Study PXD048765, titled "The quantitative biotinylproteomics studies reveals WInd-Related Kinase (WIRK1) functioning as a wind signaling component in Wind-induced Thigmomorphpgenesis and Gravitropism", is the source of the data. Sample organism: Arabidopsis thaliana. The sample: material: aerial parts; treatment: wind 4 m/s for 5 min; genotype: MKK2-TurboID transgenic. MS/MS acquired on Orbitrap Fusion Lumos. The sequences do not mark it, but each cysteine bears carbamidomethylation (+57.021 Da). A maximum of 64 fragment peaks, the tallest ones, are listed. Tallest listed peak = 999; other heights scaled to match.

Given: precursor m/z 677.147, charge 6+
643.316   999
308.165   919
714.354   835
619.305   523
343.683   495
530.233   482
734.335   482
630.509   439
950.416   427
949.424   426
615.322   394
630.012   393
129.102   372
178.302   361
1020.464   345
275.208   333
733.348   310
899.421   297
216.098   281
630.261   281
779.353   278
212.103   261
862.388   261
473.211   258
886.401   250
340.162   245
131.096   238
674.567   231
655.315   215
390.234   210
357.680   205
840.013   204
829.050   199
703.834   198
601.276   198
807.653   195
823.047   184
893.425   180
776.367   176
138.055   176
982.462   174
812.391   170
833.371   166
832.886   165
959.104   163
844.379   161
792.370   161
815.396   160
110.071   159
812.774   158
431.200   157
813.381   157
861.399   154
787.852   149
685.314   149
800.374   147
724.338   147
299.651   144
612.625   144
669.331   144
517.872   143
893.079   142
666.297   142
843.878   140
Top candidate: no peptide assigned
Observed mass: 4056.838 Da